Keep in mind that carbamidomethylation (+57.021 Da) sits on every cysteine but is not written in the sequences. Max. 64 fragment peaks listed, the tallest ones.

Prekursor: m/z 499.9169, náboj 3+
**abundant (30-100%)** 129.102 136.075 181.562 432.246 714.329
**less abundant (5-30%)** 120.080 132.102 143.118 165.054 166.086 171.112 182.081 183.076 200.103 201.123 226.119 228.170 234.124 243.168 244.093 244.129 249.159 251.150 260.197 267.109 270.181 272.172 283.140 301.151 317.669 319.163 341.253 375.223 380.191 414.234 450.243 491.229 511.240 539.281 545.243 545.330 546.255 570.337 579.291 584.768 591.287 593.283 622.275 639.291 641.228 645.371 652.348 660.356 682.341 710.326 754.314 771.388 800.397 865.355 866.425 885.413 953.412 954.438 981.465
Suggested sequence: AQIHEMQDLGDKL
Certainty: very strong, 99%
Modifications: none
Formula: C63H104N18O22S
Error: -0.3 ppm
Bonds covered: 11 of 12
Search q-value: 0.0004
Taxon: Homo sapiens
Residues whose order the peaks leave open: A1-Q2
Identified fragments:
y4 432.246
b8 953.412
b5 579.291
y5 545.330
y6 660.356
b2 200.103
y2 260.197
b2-NH3 183.076
b6 710.326
y10^2 593.283
y4-H2O 414.234
b4 450.243
internal IHE 380.191
y7-NH3 771.388
y3 375.223
internal GDK 301.151
y1 132.102
y10-NH3^2 584.768
y2-NH3 243.168

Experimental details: The biological material was derived from Homo sapiens. Protein cleavage by chymotrypsin. Instrument and fragmentation method: Orbitrap Eclipse, HCD.